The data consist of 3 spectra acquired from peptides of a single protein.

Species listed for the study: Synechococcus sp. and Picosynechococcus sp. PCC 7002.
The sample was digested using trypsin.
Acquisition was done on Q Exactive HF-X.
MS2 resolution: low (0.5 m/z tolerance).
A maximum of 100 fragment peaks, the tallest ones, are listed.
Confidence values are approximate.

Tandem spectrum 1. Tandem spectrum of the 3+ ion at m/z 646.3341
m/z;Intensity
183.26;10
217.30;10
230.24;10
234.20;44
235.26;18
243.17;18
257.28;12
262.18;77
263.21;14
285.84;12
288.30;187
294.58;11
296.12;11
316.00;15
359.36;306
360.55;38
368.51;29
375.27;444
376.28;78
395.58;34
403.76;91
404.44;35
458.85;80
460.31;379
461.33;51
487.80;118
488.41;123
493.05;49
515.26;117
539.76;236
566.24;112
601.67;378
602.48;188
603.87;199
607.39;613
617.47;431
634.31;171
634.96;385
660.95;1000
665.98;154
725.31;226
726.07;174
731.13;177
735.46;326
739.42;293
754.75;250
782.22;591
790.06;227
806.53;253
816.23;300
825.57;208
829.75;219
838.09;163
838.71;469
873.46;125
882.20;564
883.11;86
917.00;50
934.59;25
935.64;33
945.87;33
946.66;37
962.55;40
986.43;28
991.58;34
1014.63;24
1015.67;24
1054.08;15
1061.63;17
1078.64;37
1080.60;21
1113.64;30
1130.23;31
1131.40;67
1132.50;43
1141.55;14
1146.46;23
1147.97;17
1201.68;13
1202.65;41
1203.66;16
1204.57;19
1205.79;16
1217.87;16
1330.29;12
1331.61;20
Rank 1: NFILENQSGQAQFTAIR 99%
Fragment annotation: y12++ 660.95; y5 607.39; y14++ 782.22; b16++ 882.20; y15++ 838.71; b3 375.27; b5 617.47; y4 460.31; b11++ 601.67; y6 735.46; y3 359.36; b13++ 739.42; y7 806.53; y10++ 539.76; b14++ 790.06; y13++ 725.31; b15++ 825.57; y11++ 603.87; y2 288.30; b12++ 665.98; b4 488.41; b10++ 566.24; y7++ 403.76; y8-H2O++ 458.85; b3 M+1 376.28; b2 262.18; y4 M+1 461.33; a2 234.20; b11 1202.65; y3 M+1 360.55; b8 946.66; y10 1078.64; y9 991.58; b10-H2O 1113.64; y6++ 368.51; y8 934.59; b11 M+1 1203.66

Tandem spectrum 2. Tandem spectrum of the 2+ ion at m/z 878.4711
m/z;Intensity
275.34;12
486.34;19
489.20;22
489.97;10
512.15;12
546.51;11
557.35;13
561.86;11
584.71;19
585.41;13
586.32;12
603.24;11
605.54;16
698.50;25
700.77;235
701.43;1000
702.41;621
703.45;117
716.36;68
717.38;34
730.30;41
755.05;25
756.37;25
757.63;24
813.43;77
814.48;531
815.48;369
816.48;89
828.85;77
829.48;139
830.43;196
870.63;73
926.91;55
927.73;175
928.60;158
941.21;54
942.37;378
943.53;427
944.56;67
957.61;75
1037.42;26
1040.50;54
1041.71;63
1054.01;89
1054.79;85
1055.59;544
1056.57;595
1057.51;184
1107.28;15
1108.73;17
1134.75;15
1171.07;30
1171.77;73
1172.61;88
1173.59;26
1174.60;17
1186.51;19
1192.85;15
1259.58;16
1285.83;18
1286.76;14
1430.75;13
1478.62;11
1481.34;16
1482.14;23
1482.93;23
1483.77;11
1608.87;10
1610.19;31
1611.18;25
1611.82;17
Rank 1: VADWIMILLPDDVQK 99%
Fragment annotation: y6 701.43; b9 1055.59; y7 814.48; b8 942.37; y8 927.73; b7 829.48; y14++ 828.85; y10 1171.77; b6 716.36; b6 M+1 717.38; b6-H2O 698.50; y4 489.20

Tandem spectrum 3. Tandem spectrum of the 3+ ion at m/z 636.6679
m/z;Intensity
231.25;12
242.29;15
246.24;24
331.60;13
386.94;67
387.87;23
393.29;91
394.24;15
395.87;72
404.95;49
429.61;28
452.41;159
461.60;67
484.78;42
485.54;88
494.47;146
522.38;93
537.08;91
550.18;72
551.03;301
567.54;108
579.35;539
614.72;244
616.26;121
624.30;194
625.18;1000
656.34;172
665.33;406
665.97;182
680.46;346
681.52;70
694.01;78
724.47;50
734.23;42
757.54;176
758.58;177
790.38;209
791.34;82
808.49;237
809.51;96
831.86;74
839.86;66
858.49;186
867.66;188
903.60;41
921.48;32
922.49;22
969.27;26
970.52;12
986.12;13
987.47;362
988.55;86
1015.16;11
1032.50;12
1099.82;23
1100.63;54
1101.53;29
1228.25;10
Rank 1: AAMKEILTEIQTGEFAR 99%
Fragment annotation: y5 579.35; b12++ 665.33; b9 987.47; y6 680.46; b10++ 551.03; b11++ 614.72; y7 808.49; y7-H2O 790.38; b16++ 867.66; b8 or b16-H2O++ 858.49; b14++ 758.58; b7 757.54; b12-H2O++ 656.34; y8-H2O++ 452.41; b9++ 494.47; y10-H2O++ 567.54; y7 M+1 809.51; y4 522.38; y3 393.29; b9-H2O++ 485.54; b9 M+1 988.55; y7-H2O M+1 791.34; b13++ 694.01; b15++ 831.86; y6 M+1 681.52; y8++ 461.60; b10 1100.63; y7++ 404.95; y8-H2O 903.60; y8 921.48; b10 M+1 1101.53; y8 M+1 922.49; y3 M+1 394.24

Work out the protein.
Ketol-acid reductoisomerase (NADP(+)) (ilvC, B1XL20, Picosynechococcus sp.).

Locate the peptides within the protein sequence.
VADWIMILLPDDVQK (73-87), AAMKEILTEIQTGEFAR (273-289), NFILENQSGQAQFTAIR (290-306).

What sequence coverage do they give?
15% (49 of 331 residues).